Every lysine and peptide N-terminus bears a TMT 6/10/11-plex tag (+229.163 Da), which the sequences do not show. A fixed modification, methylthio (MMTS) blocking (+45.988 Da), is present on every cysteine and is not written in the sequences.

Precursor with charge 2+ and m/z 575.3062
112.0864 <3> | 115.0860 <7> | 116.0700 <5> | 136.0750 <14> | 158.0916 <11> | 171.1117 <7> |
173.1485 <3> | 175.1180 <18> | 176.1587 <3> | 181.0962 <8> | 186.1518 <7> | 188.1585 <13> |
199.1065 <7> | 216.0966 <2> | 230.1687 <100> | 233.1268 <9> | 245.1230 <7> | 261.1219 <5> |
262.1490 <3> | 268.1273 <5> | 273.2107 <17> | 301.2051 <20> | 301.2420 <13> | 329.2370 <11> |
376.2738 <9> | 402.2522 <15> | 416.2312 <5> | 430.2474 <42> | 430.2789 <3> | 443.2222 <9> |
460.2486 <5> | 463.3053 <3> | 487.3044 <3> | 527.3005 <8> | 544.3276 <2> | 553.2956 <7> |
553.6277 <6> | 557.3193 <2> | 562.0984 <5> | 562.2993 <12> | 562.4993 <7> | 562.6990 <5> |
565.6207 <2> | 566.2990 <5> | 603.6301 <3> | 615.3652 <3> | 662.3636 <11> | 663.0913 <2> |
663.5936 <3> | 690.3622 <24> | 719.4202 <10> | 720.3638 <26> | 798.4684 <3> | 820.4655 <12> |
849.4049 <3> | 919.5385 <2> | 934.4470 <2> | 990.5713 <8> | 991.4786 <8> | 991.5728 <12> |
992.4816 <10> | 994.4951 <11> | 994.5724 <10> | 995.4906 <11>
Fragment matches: y1 +R (175.12); y2 +S (262.15); y4 +PT (460.25); y6 +PY (720.36); y7 +E (849.40); b1 +A (301.21); b2 +E (430.25); b3 +P (527.30); b4 +Y (690.36); y1-NH3 (158.09); y2-NH3 (245.12); y4-NH3 (443.22); a1 (273.21); a2 (402.25); a4 (662.36); prec-H2O^2 (566.30); imm(R-NH3) (112.09); imm(Y) (136.08); intact tag (230.17)
Best match: AEPYPTSR, probability 99%
Elemental formula: C48[13C]4H81N12[15N]O16
Monoisotopic mass: 1148.6029 Da
Matched intensity: 54%
Cleavages seen: 6 of 7
Probable second peptide in the scan: VTGGAASK, charge 2, m/z 574.85; its peaks: y1 (376.27); y2 (463.31); b3 (487.30); b4 (544.33); b5 (615.37); y6 (719.42); y7 (820.47)

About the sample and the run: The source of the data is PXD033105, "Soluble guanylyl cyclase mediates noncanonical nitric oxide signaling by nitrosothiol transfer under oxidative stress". Species listed for the study: Mus musculus and Rattus norvegicus. Digestion enzyme: trypsin. Instrument | Q Exactive HF.